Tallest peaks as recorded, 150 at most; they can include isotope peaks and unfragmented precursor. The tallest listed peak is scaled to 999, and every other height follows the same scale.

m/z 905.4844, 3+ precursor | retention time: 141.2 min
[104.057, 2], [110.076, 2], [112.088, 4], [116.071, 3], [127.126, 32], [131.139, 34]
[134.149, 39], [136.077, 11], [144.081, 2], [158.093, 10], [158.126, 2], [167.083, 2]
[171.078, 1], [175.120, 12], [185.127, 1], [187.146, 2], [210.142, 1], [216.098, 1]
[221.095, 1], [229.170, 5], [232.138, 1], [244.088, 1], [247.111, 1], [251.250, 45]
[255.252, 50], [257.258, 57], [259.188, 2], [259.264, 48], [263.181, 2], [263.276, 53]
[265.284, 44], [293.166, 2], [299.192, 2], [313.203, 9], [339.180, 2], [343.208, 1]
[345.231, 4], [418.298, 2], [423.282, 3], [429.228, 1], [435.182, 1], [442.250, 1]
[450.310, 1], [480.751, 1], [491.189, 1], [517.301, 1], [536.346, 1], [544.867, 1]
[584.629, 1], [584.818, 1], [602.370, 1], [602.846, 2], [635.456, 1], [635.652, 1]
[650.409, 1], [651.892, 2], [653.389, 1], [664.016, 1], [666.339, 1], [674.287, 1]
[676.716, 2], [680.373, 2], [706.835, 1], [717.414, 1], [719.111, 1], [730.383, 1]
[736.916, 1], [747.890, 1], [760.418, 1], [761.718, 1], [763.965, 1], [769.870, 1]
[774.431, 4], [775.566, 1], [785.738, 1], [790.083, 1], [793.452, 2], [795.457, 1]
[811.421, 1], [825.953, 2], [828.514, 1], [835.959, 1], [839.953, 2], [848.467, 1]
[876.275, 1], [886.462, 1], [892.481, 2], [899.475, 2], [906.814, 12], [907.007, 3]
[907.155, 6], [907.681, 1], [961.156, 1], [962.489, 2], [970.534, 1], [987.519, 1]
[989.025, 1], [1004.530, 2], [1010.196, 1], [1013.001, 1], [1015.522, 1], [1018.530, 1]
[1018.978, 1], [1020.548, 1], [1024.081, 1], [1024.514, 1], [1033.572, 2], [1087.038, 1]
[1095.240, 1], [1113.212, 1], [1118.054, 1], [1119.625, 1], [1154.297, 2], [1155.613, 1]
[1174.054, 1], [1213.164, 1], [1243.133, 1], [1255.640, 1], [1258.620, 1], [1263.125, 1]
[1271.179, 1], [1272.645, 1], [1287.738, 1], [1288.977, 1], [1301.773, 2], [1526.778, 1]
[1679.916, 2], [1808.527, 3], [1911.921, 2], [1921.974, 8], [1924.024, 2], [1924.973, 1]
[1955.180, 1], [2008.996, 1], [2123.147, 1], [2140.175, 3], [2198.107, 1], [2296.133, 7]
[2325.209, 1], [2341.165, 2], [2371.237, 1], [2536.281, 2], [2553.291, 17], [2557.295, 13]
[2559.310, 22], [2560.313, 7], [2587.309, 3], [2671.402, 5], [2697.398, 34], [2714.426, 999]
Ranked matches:
1. [TMTpro]-LGTIRPSSSVMNMNEIYTALGR (confidence 60%)
Ion assignments:
- 112.088: imm. R-NH3
- 127.126: reporter ion
- 131.139: reporter ion
- 134.149: reporter ion
- 136.077: imm. Y
- 158.093: y1-NH3
- 175.120: y1
- 232.138: y2
- 345.231: y3
- 418.298: b1
- 423.282: b5++
- 517.301: y5
- 651.892: b10++
- 680.373: y6
- 706.835: y12++
- 717.414: b11++
- 774.431: b12++
- 793.452: y7
- 828.514: b5-NH3
- 839.953: b13++
- 899.475: parent-H2O+++
- 1018.530: y9-H2O
- 1921.974: b15
- 2008.996: y18-NH3
- 2198.107: b17
- 2714.426: parent

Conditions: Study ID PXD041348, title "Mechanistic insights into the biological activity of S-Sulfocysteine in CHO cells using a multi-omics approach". The biological material was derived from Cricetulus griseus. Experimental condition: run type: fraction series; strain: CHO-K1 GS; material: cells; extract: tryptic peptides, high pH reversed-phase fraction; fraction: fraction 4. Proteins were proteolysed with trypsin. Data were collected on timsTOF Pro.